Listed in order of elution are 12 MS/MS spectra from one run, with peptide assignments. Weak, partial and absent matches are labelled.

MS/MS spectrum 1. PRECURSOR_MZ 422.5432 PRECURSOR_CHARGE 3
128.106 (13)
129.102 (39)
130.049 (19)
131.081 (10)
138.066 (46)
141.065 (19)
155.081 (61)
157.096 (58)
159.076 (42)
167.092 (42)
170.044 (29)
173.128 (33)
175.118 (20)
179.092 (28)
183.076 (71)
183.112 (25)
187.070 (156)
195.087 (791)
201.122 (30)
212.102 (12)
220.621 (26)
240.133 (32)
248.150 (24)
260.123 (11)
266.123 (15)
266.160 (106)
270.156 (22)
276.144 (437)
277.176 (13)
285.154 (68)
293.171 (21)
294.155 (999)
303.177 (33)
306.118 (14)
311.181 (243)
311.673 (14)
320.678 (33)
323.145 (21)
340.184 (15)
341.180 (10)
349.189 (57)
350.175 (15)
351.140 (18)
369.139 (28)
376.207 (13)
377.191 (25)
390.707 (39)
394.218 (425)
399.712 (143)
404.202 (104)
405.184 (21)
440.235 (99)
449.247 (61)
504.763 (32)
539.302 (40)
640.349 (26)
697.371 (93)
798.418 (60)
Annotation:
175.118 y1
303.177 y2
440.235 y3
220.621 y3 2+
539.302 y4
270.156 y4 2+
640.349 y5
320.678 y5 2+
697.371 y6
349.189 y6 2+
798.418 y7
399.712 y7 2+
449.247 y8 2+
504.763 y9 2+
369.139 b4
311.673 y5-H2O 2+
340.184 y6-H2O 2+
390.707 y7-H2O 2+
183.076 b2-H2O
Likeliest peptide: EAGE[-18.0106]VTGTVHQR
Certainty: 80%
Runners-up: E[-18.0106]AGEVTGTVHQR, probability 5%
Too few site-determining ions to place the modification firmly.
Neutral mass: 1264.608 Da

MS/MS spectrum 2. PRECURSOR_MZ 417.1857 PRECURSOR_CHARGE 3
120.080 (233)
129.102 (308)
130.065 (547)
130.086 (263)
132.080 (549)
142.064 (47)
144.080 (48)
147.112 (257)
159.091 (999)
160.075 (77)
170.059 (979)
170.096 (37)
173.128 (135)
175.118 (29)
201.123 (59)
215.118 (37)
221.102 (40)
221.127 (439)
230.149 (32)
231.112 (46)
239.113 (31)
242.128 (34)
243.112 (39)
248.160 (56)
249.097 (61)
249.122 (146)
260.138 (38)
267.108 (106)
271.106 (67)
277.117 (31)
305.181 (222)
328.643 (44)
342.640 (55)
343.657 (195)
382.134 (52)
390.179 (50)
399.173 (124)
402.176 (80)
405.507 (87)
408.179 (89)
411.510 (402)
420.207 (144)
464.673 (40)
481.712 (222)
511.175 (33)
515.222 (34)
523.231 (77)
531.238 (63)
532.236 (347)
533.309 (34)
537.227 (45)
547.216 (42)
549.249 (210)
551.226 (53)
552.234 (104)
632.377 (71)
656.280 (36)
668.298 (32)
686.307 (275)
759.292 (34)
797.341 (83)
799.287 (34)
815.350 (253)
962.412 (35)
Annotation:
147.112 y1
248.160 y2
305.181 y3
420.207 y4
549.249 y5
686.307 y6
343.657 y6 2+
815.350 y7
408.179 y7 2+
962.412 y8
481.712 y8 2+
532.236 y9 2+
129.102 y1-H2O
130.086 y1-NH3
230.149 y2-H2O
531.238 y5-H2O
668.298 y6-H2O
797.341 y7-H2O
399.173 y7-H2O 2+
523.231 y9-H2O 2+
260.138 a2
411.510 p-NH3 3+
221.127 internal TF-CO
231.112 internal TF-H2O
239.113 internal EH-CO
249.097 internal EH-H2O
249.122 internal TF
267.108 internal EH
277.117 internal FE
382.134 internal HED
511.175 internal EHED
515.222 internal TFEH
120.080 imm F
159.091 imm W
Likeliest peptide: WTFEHEDGTK
Certainty: 99%
Chemical formula: C56H76N14O19 | Share of listed intensity explained: 63% | Neutral mass: 1248.535 Da

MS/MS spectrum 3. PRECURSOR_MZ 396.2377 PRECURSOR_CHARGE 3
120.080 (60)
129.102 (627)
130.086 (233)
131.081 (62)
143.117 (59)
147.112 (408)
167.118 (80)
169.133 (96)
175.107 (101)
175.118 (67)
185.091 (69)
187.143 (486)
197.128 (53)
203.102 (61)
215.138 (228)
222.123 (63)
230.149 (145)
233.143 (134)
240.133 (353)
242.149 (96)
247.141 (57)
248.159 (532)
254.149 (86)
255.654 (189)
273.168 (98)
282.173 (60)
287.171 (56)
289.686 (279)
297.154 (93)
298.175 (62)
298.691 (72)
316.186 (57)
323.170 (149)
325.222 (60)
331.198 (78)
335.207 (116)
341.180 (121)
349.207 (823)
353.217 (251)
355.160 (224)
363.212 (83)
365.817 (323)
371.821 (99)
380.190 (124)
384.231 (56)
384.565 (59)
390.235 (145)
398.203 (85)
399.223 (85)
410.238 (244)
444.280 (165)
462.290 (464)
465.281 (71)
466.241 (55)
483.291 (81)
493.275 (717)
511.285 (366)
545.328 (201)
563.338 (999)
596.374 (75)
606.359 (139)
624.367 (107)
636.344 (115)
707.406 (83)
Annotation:
147.112 y1
248.159 y2
349.207 y3
175.107 y3 2+
462.290 y4
563.338 y5
282.173 y5 2+
240.133 b2
353.217 b3
410.238 b4
511.285 b5
624.367 b6
363.212 b7 2+
129.102 y1-H2O
130.086 y1-NH3
230.149 y2-H2O
331.198 y3-H2O
444.280 y4-H2O
545.328 y5-H2O
273.168 y5-H2O 2+
465.281 y9-H2O 2+
222.123 b2-H2O
335.207 b3-H2O
493.275 b5-H2O
247.141 b5-H2O 2+
606.359 b6-H2O
707.406 b7-H2O
325.222 a3
483.291 a5
596.374 a6
390.235 p-H2O 3+
185.091 internal TT-H2O
187.143 internal TI-CO
197.128 internal TI-H2O
203.102 internal TT
215.138 internal TI
298.175 internal TIT-H2O
316.186 internal TIT
Likeliest peptide: E[-18.0106]KIGTITLTTK
Certainty: 75%
Runners-up: EKIGT[-18.0106]ITLTTK, probability 15%
Too few site-determining ions to place the modification firmly.
Neutral mass: 1185.691 Da

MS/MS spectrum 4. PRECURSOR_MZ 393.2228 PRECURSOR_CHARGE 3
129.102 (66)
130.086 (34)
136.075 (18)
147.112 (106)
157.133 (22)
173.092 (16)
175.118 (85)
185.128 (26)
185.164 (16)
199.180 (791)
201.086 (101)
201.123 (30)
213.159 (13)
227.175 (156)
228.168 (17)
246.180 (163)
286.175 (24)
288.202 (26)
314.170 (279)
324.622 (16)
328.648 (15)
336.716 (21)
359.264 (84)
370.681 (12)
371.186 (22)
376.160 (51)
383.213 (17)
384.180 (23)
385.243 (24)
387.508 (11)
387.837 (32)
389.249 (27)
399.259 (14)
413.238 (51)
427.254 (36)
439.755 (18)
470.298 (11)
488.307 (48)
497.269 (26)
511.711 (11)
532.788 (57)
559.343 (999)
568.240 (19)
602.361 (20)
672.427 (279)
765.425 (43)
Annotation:
175.118 y1
288.202 y2
602.361 y4
765.425 y5
383.213 y5 2+
439.755 y6 2+
497.269 y7 2+
532.788 y8 2+
185.128 b2
413.238 b4
157.133 a2
385.243 a4
136.075 imm Y
Likeliest peptide: IADIYNK[+72.0211]IR
Certainty: 35%
Neutral mass: 1176.647 Da

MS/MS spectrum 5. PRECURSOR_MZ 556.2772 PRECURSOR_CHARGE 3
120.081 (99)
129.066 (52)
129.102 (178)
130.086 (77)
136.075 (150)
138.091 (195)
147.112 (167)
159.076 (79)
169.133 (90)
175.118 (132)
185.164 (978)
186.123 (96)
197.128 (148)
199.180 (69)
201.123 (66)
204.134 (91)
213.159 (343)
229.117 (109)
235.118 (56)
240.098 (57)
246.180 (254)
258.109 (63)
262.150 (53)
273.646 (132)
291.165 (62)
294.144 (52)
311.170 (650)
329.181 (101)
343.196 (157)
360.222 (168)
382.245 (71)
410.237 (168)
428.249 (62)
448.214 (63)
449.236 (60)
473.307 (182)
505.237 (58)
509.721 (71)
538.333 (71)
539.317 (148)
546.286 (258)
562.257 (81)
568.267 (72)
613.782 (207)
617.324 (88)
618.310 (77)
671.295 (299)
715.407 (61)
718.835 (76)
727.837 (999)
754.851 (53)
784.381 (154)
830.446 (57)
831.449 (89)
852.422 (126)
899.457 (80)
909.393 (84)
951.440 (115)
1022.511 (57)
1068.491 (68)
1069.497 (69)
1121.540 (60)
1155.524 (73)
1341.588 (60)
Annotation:
147.112 y1
204.134 y2
291.165 y3
449.236 y5
546.286 y6
273.646 y6 2+
617.324 y7
1068.491 y12
1155.524 y13
613.782 y14 2+
1341.588 y15
671.295 y15 2+
727.837 y16 2+
784.381 y17 2+
213.159 b2
951.440 b10
1121.540 b12
129.102 y1-H2O
130.086 y1-NH3
186.123 y2-H2O
718.835 y16-H2O 2+
185.164 a2
159.076 internal AS
201.123 internal LD-CO
229.117 internal LD
1069.497 y12 iso1
Likeliest peptide: VILDASSEGGVAPGTSGK and a sodium ion in place of a proton (+21.982 Da), position not fixed by the fragments
Certainty: 90%
Neutral mass: 1665.810 Da

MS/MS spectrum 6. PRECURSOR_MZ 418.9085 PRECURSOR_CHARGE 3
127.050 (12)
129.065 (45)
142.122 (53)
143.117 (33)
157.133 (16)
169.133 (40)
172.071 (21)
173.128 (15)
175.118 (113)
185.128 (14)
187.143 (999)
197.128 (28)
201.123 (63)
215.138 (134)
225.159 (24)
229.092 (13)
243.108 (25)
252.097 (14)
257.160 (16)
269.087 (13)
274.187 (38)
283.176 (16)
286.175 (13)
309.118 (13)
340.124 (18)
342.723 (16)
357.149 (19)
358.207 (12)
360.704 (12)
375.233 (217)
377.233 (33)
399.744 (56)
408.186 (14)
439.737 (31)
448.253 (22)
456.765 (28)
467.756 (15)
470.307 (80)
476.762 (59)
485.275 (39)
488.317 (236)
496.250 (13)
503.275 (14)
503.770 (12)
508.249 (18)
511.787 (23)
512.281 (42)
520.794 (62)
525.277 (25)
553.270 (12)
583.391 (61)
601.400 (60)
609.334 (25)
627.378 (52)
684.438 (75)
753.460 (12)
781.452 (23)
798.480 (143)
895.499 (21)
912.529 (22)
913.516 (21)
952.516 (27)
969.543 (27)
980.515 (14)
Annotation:
175.118 y1
274.187 y2
375.233 y3
488.317 y4
601.400 y5
684.438 y6
342.723 y6 2+
798.480 y7
399.744 y7 2+
912.529 y8
456.765 y8 2+
969.543 y9
485.275 y9 2+
520.794 y10 2+
215.138 b2
286.175 b3
257.160 y2-NH3
358.207 y3-NH3
470.307 y4-H2O
583.391 y5-H2O
781.452 y7-NH3
895.499 y8-NH3
448.253 y8-NH3 2+
952.516 y9-NH3
476.762 y9-NH3 2+
511.787 y10-H2O 2+
512.281 y10-NH3 2+
197.128 b2-H2O
553.270 b6-H2O
187.143 a2
129.065 internal AG
157.133 internal IA-CO
172.071 internal GN
173.128 internal TV-CO
185.128 internal IA
201.123 internal TV
229.092 internal NN
243.108 internal AGN
357.149 internal AGNN
Likeliest peptide: TIAGNNT[-18.0106]LITVR
Certainty: 90%
Chemical formula: C54H95N17O17 | Share of listed intensity explained: 84% | Neutral mass: 1253.704 Da

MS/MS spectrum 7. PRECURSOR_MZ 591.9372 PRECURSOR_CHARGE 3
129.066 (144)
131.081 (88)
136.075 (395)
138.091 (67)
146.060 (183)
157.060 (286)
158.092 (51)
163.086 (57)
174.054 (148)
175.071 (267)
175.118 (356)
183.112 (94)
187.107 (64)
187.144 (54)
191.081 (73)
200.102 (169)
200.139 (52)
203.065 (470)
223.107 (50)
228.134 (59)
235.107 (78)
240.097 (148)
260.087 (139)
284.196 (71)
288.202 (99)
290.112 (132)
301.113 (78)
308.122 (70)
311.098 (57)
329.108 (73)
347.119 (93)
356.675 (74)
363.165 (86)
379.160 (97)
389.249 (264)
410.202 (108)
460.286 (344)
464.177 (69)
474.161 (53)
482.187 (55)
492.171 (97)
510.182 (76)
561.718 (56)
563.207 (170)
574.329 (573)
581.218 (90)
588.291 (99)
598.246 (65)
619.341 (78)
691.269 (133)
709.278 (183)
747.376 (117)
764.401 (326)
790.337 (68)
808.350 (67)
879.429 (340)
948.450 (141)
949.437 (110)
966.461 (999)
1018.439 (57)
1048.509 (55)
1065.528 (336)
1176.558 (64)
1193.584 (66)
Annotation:
175.118 y1
288.202 y2
389.249 y3
460.286 y4
574.329 y5
764.401 y6
879.429 y7
966.461 y8
1065.528 y9
1193.584 y10
203.065 b2
260.087 b3
347.119 b4
510.182 b5
581.218 b6
709.278 b7
808.350 b8
158.092 y1-NH3
747.376 y6-NH3
948.450 y8-H2O
949.437 y8-NH3
1048.509 y9-NH3
1176.558 y10-NH3
588.291 y10-H2O 2+
329.108 b4-H2O
492.171 b5-H2O
563.207 b6-H2O
691.269 b7-H2O
790.337 b8-H2O
175.071 a2
482.187 a5
187.107 internal VS
200.102 internal AQ
200.139 internal QV-CO
228.134 internal QV
235.107 internal YA
290.112 internal GSY-H2O
308.122 internal GSY
363.165 internal YAQ
379.160 internal GSYA
136.075 imm Y
Likeliest peptide: SDGSYAQVSDW[+3.9949]NATLR
Certainty: 90%
Chemical formula: C74H112N22O29 | Share of listed intensity explained: 78% | Neutral mass: 1772.790 Da

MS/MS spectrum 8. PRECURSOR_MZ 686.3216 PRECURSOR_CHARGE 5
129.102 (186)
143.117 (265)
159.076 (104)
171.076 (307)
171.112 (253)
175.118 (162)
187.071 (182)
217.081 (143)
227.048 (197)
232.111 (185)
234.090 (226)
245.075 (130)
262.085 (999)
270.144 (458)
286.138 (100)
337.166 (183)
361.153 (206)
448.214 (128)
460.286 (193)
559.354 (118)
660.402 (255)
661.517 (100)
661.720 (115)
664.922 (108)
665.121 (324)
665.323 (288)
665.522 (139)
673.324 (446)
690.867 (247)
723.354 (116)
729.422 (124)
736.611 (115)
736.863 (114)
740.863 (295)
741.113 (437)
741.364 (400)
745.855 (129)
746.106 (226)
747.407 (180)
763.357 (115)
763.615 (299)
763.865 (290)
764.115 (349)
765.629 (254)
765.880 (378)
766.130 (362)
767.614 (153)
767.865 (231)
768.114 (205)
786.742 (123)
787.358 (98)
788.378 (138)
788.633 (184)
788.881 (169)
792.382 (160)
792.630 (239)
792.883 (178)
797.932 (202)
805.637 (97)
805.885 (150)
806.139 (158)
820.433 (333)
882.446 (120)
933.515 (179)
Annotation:
175.118 y1
460.286 y4
559.354 y5
660.402 y6
820.433 y7
933.515 y8
690.867 y12 2+
747.407 y13 2+
797.932 y14 2+
262.085 b2
361.153 b3
234.090 a2
286.138 internal VAD
448.214 internal FGDK
Likeliest peptide: TC[+57.0215]VADESAENC[+57.0215]DKSLH[+15.9949]TLFGDKLC[+57.0215]TVATLR
Certainty: 30%
Neutral mass: 3426.572 Da

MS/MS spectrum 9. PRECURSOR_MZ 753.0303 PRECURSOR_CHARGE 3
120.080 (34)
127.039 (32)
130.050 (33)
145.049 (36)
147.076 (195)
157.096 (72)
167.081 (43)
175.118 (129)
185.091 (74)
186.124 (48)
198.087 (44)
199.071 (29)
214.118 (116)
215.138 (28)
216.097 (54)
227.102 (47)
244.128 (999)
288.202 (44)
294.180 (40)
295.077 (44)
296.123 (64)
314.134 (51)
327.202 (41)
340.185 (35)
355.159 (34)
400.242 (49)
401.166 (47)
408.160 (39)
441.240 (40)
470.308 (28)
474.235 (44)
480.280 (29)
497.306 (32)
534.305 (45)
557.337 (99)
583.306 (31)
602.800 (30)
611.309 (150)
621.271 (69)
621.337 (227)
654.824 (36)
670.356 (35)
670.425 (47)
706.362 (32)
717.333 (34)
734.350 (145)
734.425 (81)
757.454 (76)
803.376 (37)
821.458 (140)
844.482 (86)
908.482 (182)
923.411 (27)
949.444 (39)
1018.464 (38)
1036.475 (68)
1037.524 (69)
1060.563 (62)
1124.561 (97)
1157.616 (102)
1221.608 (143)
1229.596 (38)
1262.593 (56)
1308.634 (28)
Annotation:
175.118 y1
288.202 y2
534.305 y4
621.337 y5
734.425 y6
821.458 y7
908.482 y8
1037.524 y9
1124.561 y10
1221.608 y11
611.309 y11 2+
1308.634 y12
654.824 y12 2+
214.118 b2
327.202 b3
621.271 b5
734.350 b6
949.444 b8
1036.475 b9
470.308 y4-CH4SO
557.337 y5-CH4SO
670.425 y6-CH4SO
757.454 y7-CH4SO
844.482 y8-CH4SO
1060.563 y10-CH4SO
1157.616 y11-CH4SO
602.800 y11-NH3 2+
717.333 b6-NH3
803.376 b7-H2O
1018.464 b9-H2O
186.124 a2
706.362 a6
157.096 internal SP-CO
167.081 internal SP-H2O
185.091 internal SP
198.087 internal SQ-H2O
216.097 internal SQ
295.077 internal M[+31.9898]M
296.123 internal PSE-H2O
314.134 internal PSE
401.166 internal SPSE
408.160 internal IM[+31.9898]M
Likeliest peptide: VNIM[+31.9898]MISQSPSESSISM[+15.9949]VLR
Certainty: 45%
Runners-up: VNIMM[+31.9898]ISQSPSESSISM[+15.9949]VLR, probability 45%
Too few site-determining ions to place the modification firmly.
Neutral mass: 2256.069 Da

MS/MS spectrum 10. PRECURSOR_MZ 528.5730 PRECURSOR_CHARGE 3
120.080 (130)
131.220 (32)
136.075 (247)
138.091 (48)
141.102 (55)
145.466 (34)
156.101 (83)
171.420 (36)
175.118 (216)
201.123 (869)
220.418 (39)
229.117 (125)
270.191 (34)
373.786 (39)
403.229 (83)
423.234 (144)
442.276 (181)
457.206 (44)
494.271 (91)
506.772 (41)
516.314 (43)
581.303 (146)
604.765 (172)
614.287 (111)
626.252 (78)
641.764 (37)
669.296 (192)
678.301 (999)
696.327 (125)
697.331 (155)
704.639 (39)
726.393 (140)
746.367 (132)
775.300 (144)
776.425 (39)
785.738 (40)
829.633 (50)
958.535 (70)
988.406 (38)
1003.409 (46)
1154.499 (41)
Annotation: nothing assigned
Likeliest peptide: not identified
Neutral mass: 1582.697 Da

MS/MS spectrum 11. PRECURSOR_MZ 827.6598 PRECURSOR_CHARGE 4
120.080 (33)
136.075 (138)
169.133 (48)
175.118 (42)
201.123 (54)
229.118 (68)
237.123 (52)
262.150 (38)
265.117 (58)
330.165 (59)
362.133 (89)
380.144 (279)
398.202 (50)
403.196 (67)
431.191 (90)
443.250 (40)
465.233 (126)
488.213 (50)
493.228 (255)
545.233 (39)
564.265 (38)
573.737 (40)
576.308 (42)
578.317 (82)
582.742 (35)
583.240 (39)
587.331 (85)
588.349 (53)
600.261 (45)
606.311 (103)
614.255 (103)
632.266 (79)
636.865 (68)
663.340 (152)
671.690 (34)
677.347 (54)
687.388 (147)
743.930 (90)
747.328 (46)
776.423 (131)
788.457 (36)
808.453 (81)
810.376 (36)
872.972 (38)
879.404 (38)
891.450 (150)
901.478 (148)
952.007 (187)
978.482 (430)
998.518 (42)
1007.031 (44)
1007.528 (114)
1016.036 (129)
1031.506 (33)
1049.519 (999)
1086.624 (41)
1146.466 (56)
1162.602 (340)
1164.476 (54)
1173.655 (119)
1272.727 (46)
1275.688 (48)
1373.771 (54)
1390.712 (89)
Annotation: nothing assigned
Likeliest peptide: unidentified
Neutral mass: 3306.610 Da

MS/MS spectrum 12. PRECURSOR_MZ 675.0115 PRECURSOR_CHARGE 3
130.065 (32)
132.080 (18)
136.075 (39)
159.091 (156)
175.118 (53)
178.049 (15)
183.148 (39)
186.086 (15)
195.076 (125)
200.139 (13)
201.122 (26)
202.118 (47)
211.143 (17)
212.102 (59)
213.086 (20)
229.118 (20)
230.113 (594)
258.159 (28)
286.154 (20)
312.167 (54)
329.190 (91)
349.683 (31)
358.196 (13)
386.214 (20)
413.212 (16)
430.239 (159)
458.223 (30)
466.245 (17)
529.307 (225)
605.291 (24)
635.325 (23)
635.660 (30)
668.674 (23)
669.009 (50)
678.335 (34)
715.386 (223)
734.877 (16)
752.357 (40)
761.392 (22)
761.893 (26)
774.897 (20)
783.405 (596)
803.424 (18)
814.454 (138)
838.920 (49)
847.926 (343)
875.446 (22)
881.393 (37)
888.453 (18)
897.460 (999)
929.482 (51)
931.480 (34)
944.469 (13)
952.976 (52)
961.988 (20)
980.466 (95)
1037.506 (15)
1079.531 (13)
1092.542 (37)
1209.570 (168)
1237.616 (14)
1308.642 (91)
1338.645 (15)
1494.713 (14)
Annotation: nothing assigned
Likeliest peptide: no reliable match
Neutral mass: 2022.013 Da

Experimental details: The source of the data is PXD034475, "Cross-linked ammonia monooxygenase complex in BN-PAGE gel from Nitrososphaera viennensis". The specimen is from Nitrososphaera viennensis EN76. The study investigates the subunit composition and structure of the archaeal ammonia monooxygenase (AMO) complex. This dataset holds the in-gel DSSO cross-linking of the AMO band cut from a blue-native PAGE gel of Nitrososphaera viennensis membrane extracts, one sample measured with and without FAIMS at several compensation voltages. Recorded for this sample: strain: EN76; material: membrane protein complex (ammonia monooxygenase band); treatment: DSSO cross-linking; medium: freshwater medium with ammonium chloride and pyruvate, continuous culture; extract: DDM membrane extract, BN-PAGE band 7. Proteolysis was carried out with trypsin. Fragment spectra were generated by HCD and measured on Q Exactive HF.